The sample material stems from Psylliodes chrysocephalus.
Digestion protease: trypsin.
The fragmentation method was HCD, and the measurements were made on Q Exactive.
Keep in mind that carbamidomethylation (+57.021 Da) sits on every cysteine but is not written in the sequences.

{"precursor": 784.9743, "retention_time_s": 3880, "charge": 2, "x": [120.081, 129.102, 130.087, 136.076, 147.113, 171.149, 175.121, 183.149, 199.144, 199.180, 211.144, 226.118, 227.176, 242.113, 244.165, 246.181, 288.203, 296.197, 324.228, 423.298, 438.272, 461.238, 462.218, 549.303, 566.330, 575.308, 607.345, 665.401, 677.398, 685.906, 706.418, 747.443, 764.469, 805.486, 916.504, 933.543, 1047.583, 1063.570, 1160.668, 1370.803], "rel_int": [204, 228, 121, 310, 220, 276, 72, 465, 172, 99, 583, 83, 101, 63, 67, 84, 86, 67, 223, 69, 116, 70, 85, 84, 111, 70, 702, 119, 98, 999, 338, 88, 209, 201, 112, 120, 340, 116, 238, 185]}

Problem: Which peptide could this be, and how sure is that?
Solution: VVPLLNQVVPTYVK
Confidence in the match: 0.99

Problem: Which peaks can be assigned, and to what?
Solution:
- y1-H2O, 129.102
- y1-NH3, 130.087
- immonium Y, 136.076
- y1, 147.113
- a2, 171.149
- int(PL-CO), 183.149
- b2, 199.144
- int(LL-CO), 199.180
- int(PL), 211.144
- int(LL), 227.176
- y2, 246.181
- b3, 296.197
- int(PLL), 324.228
- int(VPLL), 423.298
- int(PLLN), 438.272
- int(VPTY), 461.238
- int(PLLNQ), 566.330
- y5, 607.345
- int(PLLNQV), 665.401
- y12-NH3²⁺, 677.398
- y12²⁺, 685.906
- y6, 706.418
- b7-NH3, 747.443
- b7, 764.469
- y7, 805.486
- y8, 933.543
- y9, 1047.583
- y10, 1160.668
- y12, 1370.803

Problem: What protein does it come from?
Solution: Uncharacterized protein (PSYICH_LOCUS6001, A0A9P0GBK6), residues 121 to 134.

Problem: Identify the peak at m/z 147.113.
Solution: The identity of the m/z 147.113 peak is y1: the last residue (K), charge 1+.

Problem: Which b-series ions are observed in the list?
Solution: b2, b3 and b7.

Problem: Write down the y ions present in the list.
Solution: y1, y2, y5, y6, y7, y8, y9, y10 and y12.